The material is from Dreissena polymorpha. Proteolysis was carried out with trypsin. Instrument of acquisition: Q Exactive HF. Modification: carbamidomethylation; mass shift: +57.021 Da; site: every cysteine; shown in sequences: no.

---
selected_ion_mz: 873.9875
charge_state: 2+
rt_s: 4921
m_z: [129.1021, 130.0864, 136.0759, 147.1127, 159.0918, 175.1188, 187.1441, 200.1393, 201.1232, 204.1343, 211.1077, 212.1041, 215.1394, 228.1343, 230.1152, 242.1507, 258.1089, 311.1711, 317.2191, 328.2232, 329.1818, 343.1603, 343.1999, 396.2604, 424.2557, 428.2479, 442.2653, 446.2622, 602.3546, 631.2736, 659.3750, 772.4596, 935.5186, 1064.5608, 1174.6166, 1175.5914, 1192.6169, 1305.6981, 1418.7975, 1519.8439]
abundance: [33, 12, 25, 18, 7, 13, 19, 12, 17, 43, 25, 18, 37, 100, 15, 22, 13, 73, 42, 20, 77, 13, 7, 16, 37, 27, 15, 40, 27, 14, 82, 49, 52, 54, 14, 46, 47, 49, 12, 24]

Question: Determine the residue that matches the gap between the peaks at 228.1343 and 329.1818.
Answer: The match is threonine (T): gap 101.0475, residue mass 101.0477.

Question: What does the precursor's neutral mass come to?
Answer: 1745.960 Da [(m/z − 1.00728) × 2].

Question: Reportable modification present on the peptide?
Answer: No modifications to list.

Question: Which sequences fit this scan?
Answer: VQTLLQEYLGGVELGK
Confidence in the match: confident, 99%
Other contenders: none in contention

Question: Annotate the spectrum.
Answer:
| m/z | ion |
|---|---|
| 129.1021 | y1-H2O |
| 130.0864 | y1-NH3 |
| 136.0759 | Y immonium |
| 147.1127 | y1 |
| 187.1441 | TL-CO internal |
| 200.1393 | a2 |
| 204.1343 | y2 |
| 211.1077 | b2-NH3 |
| 212.1041 | QT-H2O internal |
| 215.1394 | TL internal |
| 228.1343 | b2 |
| 230.1152 | QT internal |
| 242.1507 | LQ internal |
| 258.1089 | QE internal |
| 311.1711 | b3-H2O |
| 317.2191 | y3 |
| 328.2232 | TLL internal |
| 329.1818 | b3 |
| 343.1603 | GGVE internal |
| 343.1999 | QTL internal |
| 424.2557 | b4-H2O |
| 428.2479 | y4-H2O |
| 442.2653 | b4 |
| 446.2622 | y4 |
| 602.3546 | y6 |
| 659.3750 | y7 |
| 772.4596 | y8 |
| 935.5186 | y9 |
| 1064.5608 | y10 |
| 1174.6166 | y11-H2O |
| 1175.5914 | y11-NH3 |
| 1192.6169 | y11 |
| 1305.6981 | y12 |
| 1418.7975 | y13 |
| 1519.8439 | y14 |